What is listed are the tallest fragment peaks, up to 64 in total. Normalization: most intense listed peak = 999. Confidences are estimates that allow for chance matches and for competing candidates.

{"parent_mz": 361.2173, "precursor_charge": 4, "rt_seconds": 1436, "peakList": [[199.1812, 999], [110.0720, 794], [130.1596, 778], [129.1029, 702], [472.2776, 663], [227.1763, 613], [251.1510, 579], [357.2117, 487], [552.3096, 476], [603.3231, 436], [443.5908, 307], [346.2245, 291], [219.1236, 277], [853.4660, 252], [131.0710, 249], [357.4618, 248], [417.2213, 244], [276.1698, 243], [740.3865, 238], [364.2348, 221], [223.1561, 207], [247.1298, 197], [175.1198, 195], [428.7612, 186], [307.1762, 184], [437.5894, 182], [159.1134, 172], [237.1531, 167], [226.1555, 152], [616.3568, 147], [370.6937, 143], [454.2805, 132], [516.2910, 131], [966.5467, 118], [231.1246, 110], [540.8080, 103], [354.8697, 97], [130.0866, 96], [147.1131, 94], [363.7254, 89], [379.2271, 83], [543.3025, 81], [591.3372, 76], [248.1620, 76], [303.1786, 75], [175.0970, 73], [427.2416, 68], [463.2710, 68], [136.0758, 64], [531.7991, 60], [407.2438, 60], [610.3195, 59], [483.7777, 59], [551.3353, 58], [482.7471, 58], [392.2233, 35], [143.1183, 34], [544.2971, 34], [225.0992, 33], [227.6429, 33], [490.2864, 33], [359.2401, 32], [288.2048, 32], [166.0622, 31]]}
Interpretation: LPKHLLHSVNQR
Conf.: 99%
PTMs: none; Chemical formula: C64H108N22O16; Theoretical neutral mass: 1440.8314 Da; Intensity explained: 30%; Source protein: Kelch domain-containing protein 2 (KLHDC2, Q9Y2U9); Organism: Homo sapiens; Measured neutral mass: 1440.840 Da
Fragment ions: 175.12 y1; 303.18 y2; 417.22 y3; 516.29 y4; 603.32 y5; 740.39 y6; 370.69 y6^2+; 853.47 y7; 427.24 y7^2+; 966.55 y8; 483.78 y8^2+; 552.31 y9^2+; 616.36 y10^2+; 443.59 y11^3+; 543.30 y9-H2O^2+; 364.23 internal-HLL; 110.07 imm H

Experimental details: The analysed material came from Homo sapiens. Dissociation method: HCD.